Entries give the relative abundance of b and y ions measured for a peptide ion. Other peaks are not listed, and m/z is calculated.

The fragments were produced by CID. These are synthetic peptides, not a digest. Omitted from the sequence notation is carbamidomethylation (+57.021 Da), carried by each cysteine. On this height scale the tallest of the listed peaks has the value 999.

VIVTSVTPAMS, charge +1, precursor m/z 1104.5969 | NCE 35
405.180|125 = y4+
413.276|37 = b4+
500.308|87 = b5+
506.228|462 = y5+
599.376|162 = b6+
605.296|37 = y6+
692.328|62 = y7+
700.424|637 = b7+
793.376|150 = y8+
797.477|37 = b8+
868.514|325 = b9+
892.444|87 = y9+
999.554|999 = b10+

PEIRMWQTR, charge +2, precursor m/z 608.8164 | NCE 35
227.103|20 = b2+
276.167|20 = y2+
404.225|10 = y3+
439.227|10 = y6++
471.237|10 = b7++
496.288|999 = b4+
521.761|10 = b8++
560.290|30 = y8++
590.305|170 = y4+
721.345|60 = y5+
813.408|20 = b6+
941.466|30 = b7+
1042.514|30 = b8+

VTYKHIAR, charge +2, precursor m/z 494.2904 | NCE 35
175.119|260 = y1+
201.123|100 = b2+
246.156|150 = y2+
246.644|80 = b4++
248.653|50 = y4++
312.701|170 = y5++
359.240|639 = y3+
364.187|140 = b3+
371.716|30 = b6++
394.232|999 = y6++
407.235|60 = b7++
444.756|939 = y7++
496.299|10 = y4+
624.394|440 = y5+
629.341|30 = b5+
742.425|100 = b6+
787.457|480 = y6+
813.462|280 = b7+
888.505|30 = y7+

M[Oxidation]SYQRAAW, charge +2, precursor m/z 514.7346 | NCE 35
205.097|410 = y1+
235.075|100 = b2+
276.134|140 = y2+
341.652|10 = b5++
347.171|20 = y3+
377.171|130 = b6++
398.138|130 = b3+
412.690|280 = b7++
441.217|10 = y7++
503.272|140 = y4+
526.197|30 = b4+
631.331|180 = y5+
682.298|60 = b5+
753.335|200 = b6+
794.394|150 = y6+
824.372|999 = b7+
881.426|30 = y7+

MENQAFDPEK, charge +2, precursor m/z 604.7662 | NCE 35
261.090|270 = b2+
276.155|40 = y2+
373.208|999 = y3+
375.133|110 = b3+
474.725|140 = y8++
488.235|719 = y4+
503.192|230 = b4+
539.246|90 = y9++
574.229|360 = b5+
635.304|669 = y5+
706.341|669 = y6+
721.297|270 = b6+
834.399|170 = y7+
836.324|649 = b7+
933.377|10 = b8+
948.442|879 = y8+
1062.420|110 = b9+
1077.485|130 = y9+

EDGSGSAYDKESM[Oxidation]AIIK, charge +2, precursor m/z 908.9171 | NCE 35
260.197|22 = y2+
373.281|44 = y3+
444.318|67 = y4+
591.353|22 = y5+
604.221|44 = b7+
607.310|44 = y10++
642.829|44 = y11++
678.385|244 = y6+
686.345|67 = y12++
687.262|22 = b13++
714.856|89 = y13++
722.780|111 = b14++
758.372|89 = y14++
767.284|44 = b8+
779.322|89 = b15++
786.882|999 = y15++
807.428|133 = y7+
835.864|89 = b16++
844.396|355 = y16++
882.311|222 = b9+
935.523|311 = y8+
1010.406|44 = b10+
1050.550|222 = y9+
1139.449|111 = b11+
1213.613|266 = y10+
1226.481|44 = b12+
1284.650|111 = y11+
1371.682|22 = y12+
1373.516|22 = b13+
1428.704|44 = y13+
1444.553|44 = b14+
1557.637|155 = b15+
1670.721|89 = b16+

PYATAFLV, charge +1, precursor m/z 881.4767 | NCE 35
261.123|42 = b2+
332.160|156 = b3+
433.208|187 = b4+
504.245|312 = b5+
550.324|62 = y5+
621.361|31 = y6+
651.314|989 = b6+
764.398|999 = b7+

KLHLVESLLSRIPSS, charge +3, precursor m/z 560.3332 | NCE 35
290.135|341 = y3+
360.724|37 = b6++
380.222|73 = y7++
403.219|85 = y4+
404.240|49 = b7++
436.764|12 = y8++
460.782|439 = b8++
492.329|24 = b4+
517.324|914 = b9++
544.801|24 = y10++
591.398|37 = b5+
638.890|231 = b11++
646.352|500 = y6+
695.432|999 = b12++
720.440|37 = b6+
743.959|97 = b13++
759.436|329 = y7+
787.475|219 = b14++
807.472|37 = b7+
920.556|97 = b8+
959.552|12 = y9+

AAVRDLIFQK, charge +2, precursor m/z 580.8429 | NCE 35
257.143|70 = b5++
275.171|70 = y2+
370.227|20 = b7++
398.251|30 = b4+
422.240|390 = y3+
443.761|20 = b8++
509.806|20 = y8++
513.278|310 = b5+
535.324|90 = y4+
545.324|20 = y9++
626.362|160 = b6+
648.408|240 = y5+
739.446|999 = b7+
763.435|30 = y6+
886.515|709 = b8+
1014.573|559 = b9+

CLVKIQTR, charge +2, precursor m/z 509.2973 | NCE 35
175.119|26 = y1+
274.122|115 = b2+
276.167|13 = y2+
323.206|13 = y5++
373.190|141 = b3+
404.225|90 = y3+
429.282|26 = y7++
501.285|999 = b4+
517.309|154 = y4+
614.369|26 = b5+
645.404|218 = y5+
744.473|218 = y6+
843.476|13 = b7+

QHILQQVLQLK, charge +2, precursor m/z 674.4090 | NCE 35
260.197|466 = y2+
266.125|200 = b2+
300.708|67 = y5++
379.209|266 = b3+
388.255|533 = y3+
424.243|67 = b7++
428.766|133 = y7++
485.308|333 = y8++
492.293|200 = b4+
501.340|999 = y4+
541.850|67 = y9++
544.814|200 = b9++
600.408|599 = y5+
601.356|466 = b10++
610.380|266 = y10++
620.352|466 = b5+
728.466|666 = y6+
847.478|133 = b7+
856.525|866 = y7+
960.562|333 = b8+
969.609|999 = y8+
1082.693|866 = y9+
1088.621|200 = b9+
1201.705|400 = b10+
1219.752|67 = y10+